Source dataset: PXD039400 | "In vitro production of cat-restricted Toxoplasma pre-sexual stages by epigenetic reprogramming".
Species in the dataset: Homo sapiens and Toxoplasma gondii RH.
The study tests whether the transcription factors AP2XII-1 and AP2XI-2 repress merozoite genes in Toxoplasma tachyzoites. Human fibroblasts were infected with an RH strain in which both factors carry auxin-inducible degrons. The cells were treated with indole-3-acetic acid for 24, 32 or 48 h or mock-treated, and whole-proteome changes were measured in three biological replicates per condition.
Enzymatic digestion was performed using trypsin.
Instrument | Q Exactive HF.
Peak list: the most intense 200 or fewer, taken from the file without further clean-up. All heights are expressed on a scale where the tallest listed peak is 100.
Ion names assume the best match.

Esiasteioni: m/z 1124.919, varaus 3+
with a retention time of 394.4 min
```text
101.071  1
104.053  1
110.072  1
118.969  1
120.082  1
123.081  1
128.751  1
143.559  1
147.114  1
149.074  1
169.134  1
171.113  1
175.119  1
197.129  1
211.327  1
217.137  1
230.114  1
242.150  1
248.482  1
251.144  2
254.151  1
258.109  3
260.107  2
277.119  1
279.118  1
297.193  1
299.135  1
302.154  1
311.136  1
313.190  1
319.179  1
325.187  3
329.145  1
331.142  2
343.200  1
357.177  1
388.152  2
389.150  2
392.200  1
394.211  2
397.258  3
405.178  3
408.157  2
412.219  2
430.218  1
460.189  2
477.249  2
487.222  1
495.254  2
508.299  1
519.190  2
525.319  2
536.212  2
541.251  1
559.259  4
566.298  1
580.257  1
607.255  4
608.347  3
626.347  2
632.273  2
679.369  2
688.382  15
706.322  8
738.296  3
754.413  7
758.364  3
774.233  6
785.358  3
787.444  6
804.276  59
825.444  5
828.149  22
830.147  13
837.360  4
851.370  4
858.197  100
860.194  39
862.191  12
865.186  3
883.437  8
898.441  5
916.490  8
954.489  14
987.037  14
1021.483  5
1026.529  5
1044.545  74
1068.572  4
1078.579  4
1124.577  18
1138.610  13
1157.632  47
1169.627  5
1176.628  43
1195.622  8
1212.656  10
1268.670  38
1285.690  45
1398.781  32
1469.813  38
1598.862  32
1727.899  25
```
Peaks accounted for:
m/z 101.071: imm Q
m/z 104.053: imm M
m/z 110.072: imm H
m/z 120.082: imm F
m/z 147.114: y1
m/z 169.134: internal PV-CO
m/z 171.113: b2
m/z 197.129: internal PV
m/z 230.114: internal QE-CO
m/z 242.150: internal IQ
m/z 254.151: internal PVG
m/z 258.109: internal QE
m/z 260.107: internal MQ
m/z 277.119: internal EF
m/z 279.118: internal FM
m/z 302.154: b3
m/z 311.136: internal QEA-H2O
m/z 313.190: internal AIQ
m/z 325.187: internal APVG
m/z 329.145: internal QEA
m/z 331.142: internal AMQ
m/z 343.200: internal TIQ
m/z 357.177: internal GAEV
m/z 389.150: internal MQE
m/z 392.200: internal FMI
m/z 397.258: y3
m/z 405.178: internal QEF
m/z 408.157: internal EFM
m/z 412.219: internal PVGAS
m/z 430.218: b4
m/z 460.189: internal AMQE
m/z 525.319: y4
m/z 541.251: b5-H2O
m/z 559.259: b5
m/z 688.382: y5
m/z 706.322: b6
m/z 787.444: y6
m/z 837.360: b7
m/z 916.490: y7
m/z 1021.483: b9
m/z 1026.529: y9-H2O
m/z 1044.545: y9
m/z 1078.579: y20++
m/z 1157.632: y10
m/z 1176.628: y22++
m/z 1268.670: y24++
m/z 1285.690: y11
m/z 1398.781: y12
m/z 1469.813: y13
m/z 1598.862: y14
Leading candidate: VAMQEFMIAPVGASTIQEAIQIGAEVYQHLK
Match confidence: 99%
Other possibilities: n/a
Calculated monoisotopic mass: 3371.7258 Da | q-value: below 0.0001 | From protein: Enolase 2 (ENO2, Q9BPL7) | Taxon: Toxoplasma gondii | Observed mass: 3371.735 Da | Order not fixed by the main ion series: V1-A2, I8-A9, P10-V11, G12-Q17, G23-A24, H29-L30